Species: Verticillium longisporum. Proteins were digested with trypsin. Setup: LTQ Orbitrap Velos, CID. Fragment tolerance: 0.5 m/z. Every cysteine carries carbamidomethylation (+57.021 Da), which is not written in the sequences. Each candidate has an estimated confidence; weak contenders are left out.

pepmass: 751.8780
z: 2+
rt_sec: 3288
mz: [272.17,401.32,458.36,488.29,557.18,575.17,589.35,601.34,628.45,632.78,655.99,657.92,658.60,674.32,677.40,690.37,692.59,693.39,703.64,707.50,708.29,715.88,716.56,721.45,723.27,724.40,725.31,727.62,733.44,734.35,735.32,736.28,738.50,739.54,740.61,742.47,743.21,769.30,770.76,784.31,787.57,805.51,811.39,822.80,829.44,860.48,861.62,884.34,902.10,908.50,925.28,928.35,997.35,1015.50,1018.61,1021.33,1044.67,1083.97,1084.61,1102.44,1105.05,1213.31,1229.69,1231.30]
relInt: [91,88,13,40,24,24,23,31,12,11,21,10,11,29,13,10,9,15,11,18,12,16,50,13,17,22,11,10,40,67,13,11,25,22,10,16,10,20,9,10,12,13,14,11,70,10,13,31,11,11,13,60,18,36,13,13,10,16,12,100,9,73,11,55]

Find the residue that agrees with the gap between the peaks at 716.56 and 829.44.
The gap amounts to 112.88; the matching residue is leucine or isoleucine (L/I) at residue mass 113.08.

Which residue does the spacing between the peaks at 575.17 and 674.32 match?
The gap equals 99.15 and corresponds to valine (V), which has a residue mass of 99.07.

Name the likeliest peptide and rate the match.
SWSDVVIDISEPR (confidence 99%)

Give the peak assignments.
1102.44 → b10+
272.17 → y2+
401.32 → y3+
829.44 → y7+
928.35 → y8+
716.56 → y6+
488.29 → y4+
1015.50 → b9+
884.34 → b8-H2O+
601.34 → y5+
674.32 → b6+
575.17 → b5+
557.18 → b5-H2O+
769.30 → b7-H2O+
811.39 → y7-H2O+
787.57 → b7+
1084.61 → b10-H2O+
1229.69 → y11+
743.21 → prec-H2O++